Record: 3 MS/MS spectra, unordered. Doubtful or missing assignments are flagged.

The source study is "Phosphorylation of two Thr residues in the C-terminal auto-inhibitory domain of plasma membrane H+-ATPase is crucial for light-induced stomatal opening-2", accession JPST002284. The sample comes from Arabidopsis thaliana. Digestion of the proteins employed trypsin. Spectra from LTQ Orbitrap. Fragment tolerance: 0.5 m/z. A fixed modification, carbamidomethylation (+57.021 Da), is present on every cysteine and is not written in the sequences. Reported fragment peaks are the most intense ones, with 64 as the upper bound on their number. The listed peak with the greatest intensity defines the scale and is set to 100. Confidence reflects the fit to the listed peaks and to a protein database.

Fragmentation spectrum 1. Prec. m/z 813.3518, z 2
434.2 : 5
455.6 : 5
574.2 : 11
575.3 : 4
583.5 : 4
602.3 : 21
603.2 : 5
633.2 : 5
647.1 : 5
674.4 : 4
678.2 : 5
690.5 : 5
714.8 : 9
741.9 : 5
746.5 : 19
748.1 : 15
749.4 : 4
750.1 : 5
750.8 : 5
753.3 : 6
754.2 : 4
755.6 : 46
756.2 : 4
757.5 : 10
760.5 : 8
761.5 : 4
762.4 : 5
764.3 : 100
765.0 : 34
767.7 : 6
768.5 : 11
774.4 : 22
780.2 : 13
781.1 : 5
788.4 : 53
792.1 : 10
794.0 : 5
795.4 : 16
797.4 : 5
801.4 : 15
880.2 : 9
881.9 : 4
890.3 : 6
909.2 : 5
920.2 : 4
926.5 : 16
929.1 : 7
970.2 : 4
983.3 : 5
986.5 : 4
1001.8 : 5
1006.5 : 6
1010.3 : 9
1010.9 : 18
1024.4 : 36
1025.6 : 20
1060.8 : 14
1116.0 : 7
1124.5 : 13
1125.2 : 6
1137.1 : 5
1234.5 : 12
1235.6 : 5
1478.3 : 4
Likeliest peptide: HSS(ph)PLPS(ph)PTQLSSK
P(correct): 0.55
Not ruled out: HS(ph)SPLPS(ph)PTQLSSK - 0.30
Marked peaks (best match):
764.3: p-H3PO4++
1024.4: y9
602.3: b5
1025.6: y9 M+1
926.5: y9-H3PO4
1234.5: y11
574.2: a5
760.5: y7
1006.5: y9-H2O
909.2: y8-H2O
1235.6: y11 M+1
434.2: y4
603.2: b5 M+1
761.5: y7 M+1

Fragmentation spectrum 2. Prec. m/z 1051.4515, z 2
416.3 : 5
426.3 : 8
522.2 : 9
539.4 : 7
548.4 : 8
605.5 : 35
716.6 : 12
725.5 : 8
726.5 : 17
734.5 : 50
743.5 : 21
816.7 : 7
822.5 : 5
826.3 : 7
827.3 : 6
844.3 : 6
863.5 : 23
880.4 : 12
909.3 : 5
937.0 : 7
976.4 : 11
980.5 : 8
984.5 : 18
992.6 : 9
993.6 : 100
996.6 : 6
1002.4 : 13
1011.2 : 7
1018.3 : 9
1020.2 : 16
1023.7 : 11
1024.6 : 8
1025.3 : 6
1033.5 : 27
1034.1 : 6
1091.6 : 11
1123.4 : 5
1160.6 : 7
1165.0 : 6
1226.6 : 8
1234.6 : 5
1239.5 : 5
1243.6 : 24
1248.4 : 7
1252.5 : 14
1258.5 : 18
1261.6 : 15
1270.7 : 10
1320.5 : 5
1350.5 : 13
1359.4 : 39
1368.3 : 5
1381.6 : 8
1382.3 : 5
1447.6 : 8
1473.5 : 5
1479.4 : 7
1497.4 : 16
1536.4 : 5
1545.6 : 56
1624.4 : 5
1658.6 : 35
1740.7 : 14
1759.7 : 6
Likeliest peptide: DNLTLWTS(ph)DLEEGGEQSK
P(correct): 0.99
PTMs: phosphorylation on S8; Molecular formula: C85H133N22O38P; Monoisotopic mass: 2100.8889 Da; Share of listed intensity explained: 65%
Marked peaks:
993.6: b8-H2O or y17++
1545.6: y13
734.5: y7
1359.4: y12
1658.6: y14
605.5: y6
863.5: y8
743.5: b6
1258.5: y11
726.5: b6-NH3
1261.6: y12-H3PO4
1740.7: b15
1002.4: p-H3PO4++
1350.5: b11-H2O
880.4: y15++
1091.6: y10
976.4: y9
1270.7: b11-H3PO4
426.3: b4-H2O
548.4: y5
725.5: b6-H2O
1447.6: y13-H3PO4
539.4: b5-H2O
1160.6: y11-H3PO4
826.3: b7-H2O
937.0: y16++
1759.7: y15
844.3: b7
1239.5: b10
416.3: a4

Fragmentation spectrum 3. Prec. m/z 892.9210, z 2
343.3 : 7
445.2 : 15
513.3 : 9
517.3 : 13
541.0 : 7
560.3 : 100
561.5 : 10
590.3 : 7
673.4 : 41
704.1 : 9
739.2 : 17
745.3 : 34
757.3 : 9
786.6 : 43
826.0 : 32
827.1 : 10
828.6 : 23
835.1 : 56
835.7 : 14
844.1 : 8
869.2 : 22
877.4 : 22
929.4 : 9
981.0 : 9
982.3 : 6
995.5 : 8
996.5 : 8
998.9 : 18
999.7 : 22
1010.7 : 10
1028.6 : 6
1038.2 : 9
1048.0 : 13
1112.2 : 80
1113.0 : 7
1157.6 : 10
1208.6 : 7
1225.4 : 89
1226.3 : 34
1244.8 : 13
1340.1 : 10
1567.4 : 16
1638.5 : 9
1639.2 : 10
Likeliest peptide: (ac)-SS(ph)PFSEEILIDNLAK
P(correct): 0.95
PTMs: acetylation on the N-terminus and phosphorylation on S2; Molecular formula: C76H122N17O30P; Monoisotopic mass: 1783.8281 Da; Share of listed intensity explained: 63%
Marked peaks:
560.3: y5
1225.4: b10
1112.2: b9
786.6: y7
673.4: y6
1226.3: b10 M+1
745.3: y13++
828.6: y14++
739.2: b6-H2O
445.2: y4
1244.8: y11
561.5: y5 M+1
1157.6: y10
1010.7: y9-H2O
757.3: b6
513.3: a4
1113.0: b9 M+1
541.0: b4
1208.6: b10-NH3
982.3: b8-NH3
1028.6: y9